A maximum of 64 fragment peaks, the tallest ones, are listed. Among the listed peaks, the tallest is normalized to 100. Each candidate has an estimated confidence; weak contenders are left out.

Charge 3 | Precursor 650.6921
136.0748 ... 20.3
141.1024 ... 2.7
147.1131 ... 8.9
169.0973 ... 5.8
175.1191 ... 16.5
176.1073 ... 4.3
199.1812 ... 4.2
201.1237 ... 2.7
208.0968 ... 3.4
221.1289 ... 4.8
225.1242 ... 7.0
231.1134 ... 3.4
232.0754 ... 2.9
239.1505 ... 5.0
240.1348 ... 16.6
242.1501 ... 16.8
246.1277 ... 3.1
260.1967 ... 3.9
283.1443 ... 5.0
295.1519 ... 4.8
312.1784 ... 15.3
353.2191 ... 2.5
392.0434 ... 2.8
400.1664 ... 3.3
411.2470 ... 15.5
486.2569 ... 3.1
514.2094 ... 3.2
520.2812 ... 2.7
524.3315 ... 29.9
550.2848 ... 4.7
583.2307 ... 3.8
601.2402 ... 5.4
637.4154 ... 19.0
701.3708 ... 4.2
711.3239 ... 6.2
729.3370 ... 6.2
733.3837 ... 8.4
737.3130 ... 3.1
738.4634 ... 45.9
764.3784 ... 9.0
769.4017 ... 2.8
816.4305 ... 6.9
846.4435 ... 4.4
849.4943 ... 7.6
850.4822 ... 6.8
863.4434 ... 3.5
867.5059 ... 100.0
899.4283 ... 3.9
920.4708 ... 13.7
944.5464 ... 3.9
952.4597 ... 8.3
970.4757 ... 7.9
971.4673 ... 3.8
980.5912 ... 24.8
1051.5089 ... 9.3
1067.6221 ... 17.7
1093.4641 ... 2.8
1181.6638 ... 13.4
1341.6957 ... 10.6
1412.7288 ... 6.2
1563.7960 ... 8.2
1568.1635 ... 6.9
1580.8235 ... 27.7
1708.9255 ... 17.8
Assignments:
175.1191 y1
312.1784 y2
411.2470 y3
524.3315 y4
637.4154 y5
738.4634 y6
867.5059 y7
980.5912 y8
1067.6221 y9
1181.6638 y10
1341.6957 y11
1412.7288 y12
1580.8235 y14
1708.9255 y15
242.1501 b2
769.4017 b7
970.4757 b9
295.1519 y2-NH3
849.4943 y7-H2O
850.4822 y7-NH3
733.3837 y13-H2O^2
1563.7960 y14-NH3
846.4435 y15-NH3^2
225.1242 b2-NH3
353.2191 b3-NH3
952.4597 b9-H2O
141.1024 int(PA-CO)
169.0973 int(PA)
201.1237 int(SI)
232.0754 int(AC(cam))
240.1348 int(PAA)
400.1664 int(PAAC(cam))
514.2094 int(PAAC(cam)N)
601.2402 int(PAAC(cam)NS)
Potential peptides:
  LQKPAAC(cam)NSIETLLVHR 99%
Modifications: carbamidomethylation on C7
Monoisotopic mass: 1949.0517 Da
Precursor mass error: +1.4 ppm
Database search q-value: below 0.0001
Residues the ladder does not order: L1-Q2, P4-A5

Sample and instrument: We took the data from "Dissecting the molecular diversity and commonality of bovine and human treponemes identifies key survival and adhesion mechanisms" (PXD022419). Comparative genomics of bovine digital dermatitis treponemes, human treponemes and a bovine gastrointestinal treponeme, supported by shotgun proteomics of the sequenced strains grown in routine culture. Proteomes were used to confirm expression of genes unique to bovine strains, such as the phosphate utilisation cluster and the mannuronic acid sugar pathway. The sample: organism: Treponema phagedenis; material: cell pellet. The proteins underwent trypsin digestion. Which instrument? Q Exactive.